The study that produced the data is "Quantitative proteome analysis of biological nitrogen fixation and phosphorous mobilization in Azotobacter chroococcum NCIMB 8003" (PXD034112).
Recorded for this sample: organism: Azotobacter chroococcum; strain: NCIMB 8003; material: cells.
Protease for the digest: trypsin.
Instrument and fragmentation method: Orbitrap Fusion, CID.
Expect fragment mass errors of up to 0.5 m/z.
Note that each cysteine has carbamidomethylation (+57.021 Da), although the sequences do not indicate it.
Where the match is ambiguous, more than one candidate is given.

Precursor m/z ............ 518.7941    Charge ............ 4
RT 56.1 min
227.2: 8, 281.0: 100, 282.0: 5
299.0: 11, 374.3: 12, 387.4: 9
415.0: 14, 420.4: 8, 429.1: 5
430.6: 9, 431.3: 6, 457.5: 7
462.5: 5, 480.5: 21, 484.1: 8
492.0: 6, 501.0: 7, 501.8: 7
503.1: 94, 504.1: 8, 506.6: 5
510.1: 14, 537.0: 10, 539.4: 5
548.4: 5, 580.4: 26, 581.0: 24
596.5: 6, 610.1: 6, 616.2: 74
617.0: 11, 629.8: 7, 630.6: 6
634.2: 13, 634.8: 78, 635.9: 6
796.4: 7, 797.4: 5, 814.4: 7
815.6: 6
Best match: LLTDQDGAVSIVLGQHHIR (confident, 99%)
Calculated mass: 2071.1174 Da
Error: +14.4 ppm
Intensity explained: 29%
Bonds covered: 7 of 18
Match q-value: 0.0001
Assigned peaks: 227.2 [b2], 374.3 [y6^2+], 387.4 [y10^3+], 430.6 [y7^2+], 480.5 [y8^2+], 501.0 [b10^2+], 537.0 [y9^2+], 580.4 [y10^2+], 616.2 [y17^3+], 629.8 [y11^2+], 796.4 [b8-H2O], 814.4 [b8]